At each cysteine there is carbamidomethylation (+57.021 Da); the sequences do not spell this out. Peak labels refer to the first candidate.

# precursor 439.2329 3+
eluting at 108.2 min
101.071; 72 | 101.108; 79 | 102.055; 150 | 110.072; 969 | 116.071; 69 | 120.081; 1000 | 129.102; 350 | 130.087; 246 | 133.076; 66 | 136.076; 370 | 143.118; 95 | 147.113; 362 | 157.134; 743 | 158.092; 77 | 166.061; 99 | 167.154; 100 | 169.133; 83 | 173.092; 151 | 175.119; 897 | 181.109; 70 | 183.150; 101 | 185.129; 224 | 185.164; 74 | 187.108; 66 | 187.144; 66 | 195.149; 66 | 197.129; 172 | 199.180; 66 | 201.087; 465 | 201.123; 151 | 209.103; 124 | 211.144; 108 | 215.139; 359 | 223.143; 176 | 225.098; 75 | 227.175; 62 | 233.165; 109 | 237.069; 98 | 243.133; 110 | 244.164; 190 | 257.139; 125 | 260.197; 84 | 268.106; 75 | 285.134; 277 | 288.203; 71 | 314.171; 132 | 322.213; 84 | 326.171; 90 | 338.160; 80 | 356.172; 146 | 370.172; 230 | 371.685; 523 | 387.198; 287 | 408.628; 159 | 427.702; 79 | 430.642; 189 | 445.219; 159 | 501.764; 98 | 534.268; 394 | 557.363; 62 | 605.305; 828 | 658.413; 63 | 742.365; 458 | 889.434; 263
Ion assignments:
m/z 175.12: y(1) +R
m/z 387.20: y(3) +PD
m/z 534.27: y(4) +F
m/z 605.31: y(5) +A
m/z 742.37: y(6) +H
m/z 371.69: y(6)^2+
m/z 889.43: y(7) +F
m/z 445.22: y(7)^2+
m/z 501.76: y(8)^2+ +I
m/z 185.13: b(2) +LA
m/z 314.17: b(3) +E
m/z 158.09: y(1)-NH3
m/z 370.17: y(3)-NH3
m/z 157.13: a(2)
m/z 173.09: internal-AE-CO
m/z 181.11: internal-HA-CO
m/z 201.09: internal-AE
m/z 209.10: internal-HA
m/z 215.14: internal-EI-CO
m/z 243.13: internal-EI
m/z 257.14: internal-FH-CO
m/z 285.13: internal-FH
m/z 356.17: internal-FHA
m/z 102.06: imm(E)
m/z 110.07: imm(H)
m/z 120.08: imm(F)
Peptide: LAEIFHAFPDR
Probability correct: 99%
Next best: none found
Elemental formula: C62H90N16O16; Calculated mass: 1314.6721 Da; Explained intensity: 67%; Backbone bonds with an ion: 8 of 10; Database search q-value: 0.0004; Protein match: DRIM domain-containing protein (utp-20, Q19545); Protein positions: 1140-1150; Protein's organism: Caenorhabditis elegans; Order not shown by the fragments: L1-A2, P9-D10

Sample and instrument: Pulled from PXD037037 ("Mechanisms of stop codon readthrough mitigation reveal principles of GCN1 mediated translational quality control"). Organisms in this study: Caenorhabditis elegans and Homo sapiens. Protease for the digest: trypsin. The measurements used Q Exactive HF as the mass spectrometer and HCD for fragmentation.